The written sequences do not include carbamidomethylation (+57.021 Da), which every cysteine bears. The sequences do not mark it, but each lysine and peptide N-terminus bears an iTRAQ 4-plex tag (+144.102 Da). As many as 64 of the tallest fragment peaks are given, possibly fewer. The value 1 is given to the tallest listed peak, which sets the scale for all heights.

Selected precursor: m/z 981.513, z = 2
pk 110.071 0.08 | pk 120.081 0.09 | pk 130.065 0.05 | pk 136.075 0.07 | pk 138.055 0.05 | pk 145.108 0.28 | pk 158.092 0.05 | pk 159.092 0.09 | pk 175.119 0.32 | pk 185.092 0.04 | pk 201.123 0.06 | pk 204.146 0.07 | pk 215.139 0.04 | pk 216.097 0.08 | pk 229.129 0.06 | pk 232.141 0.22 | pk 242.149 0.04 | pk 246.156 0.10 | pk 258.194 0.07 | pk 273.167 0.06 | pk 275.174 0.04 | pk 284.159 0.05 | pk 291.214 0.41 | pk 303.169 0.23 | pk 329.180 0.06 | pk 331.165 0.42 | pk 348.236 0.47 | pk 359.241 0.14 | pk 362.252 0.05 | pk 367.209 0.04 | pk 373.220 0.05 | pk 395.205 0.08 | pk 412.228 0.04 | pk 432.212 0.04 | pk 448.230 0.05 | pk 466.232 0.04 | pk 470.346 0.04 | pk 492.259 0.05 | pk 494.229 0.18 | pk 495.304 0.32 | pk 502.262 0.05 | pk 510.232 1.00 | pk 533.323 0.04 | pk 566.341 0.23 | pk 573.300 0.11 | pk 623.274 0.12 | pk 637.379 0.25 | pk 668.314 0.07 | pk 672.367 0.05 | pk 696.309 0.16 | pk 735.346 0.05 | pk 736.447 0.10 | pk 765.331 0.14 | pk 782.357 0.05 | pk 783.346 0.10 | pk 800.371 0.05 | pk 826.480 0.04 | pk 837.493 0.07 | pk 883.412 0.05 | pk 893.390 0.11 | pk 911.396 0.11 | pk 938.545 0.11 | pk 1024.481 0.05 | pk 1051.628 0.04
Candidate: SYDWSQITTVAAFGK
Assignment confidence: confident
Chemical formula: C85[13C]6H136N20[15N]2O26; Explained intensity: 63%; Cleavages seen: 14 of 14; From protein: Di-N-acetylchitobiase (Ctbs, Q8R242); Position in protein: 56-70; Protein's organism: Mus musculus; Precursor neutral mass: 1961.011 Da
Assignments: 120.081 (Imm-F), 136.075 (Imm-Y), 145.108 (intact tag), 159.092 (Imm-W), 201.123 (int(TV)), 204.146 (a1), 215.139 (int(IT)), 216.097 (int(SQ)), 232.141 (b1), 242.149 (int(QI)), 291.214 (y1), 329.180 (int(SQI)), 348.236 (y2), 367.209 (a2), 395.205 (b2), 495.304 (y3), 510.232 (b3), 566.341 (y4), 637.379 (y5), 668.314 (a4), 696.309 (b4), 736.447 (y6), 765.331 (b5-H2O), 783.346 (b5), 837.493 (y7), 893.390 (b6-H2O), 911.396 (b6), 938.545 (y8), 1024.481 (b7), 1051.628 (y9)

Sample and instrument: The sample under study is from Mus musculus. Recorded for this sample: material: sperm; itraq mix: Cmtm4 knockout and wild type. Protein digestion was performed with trypsin. Acquired on Q Exactive.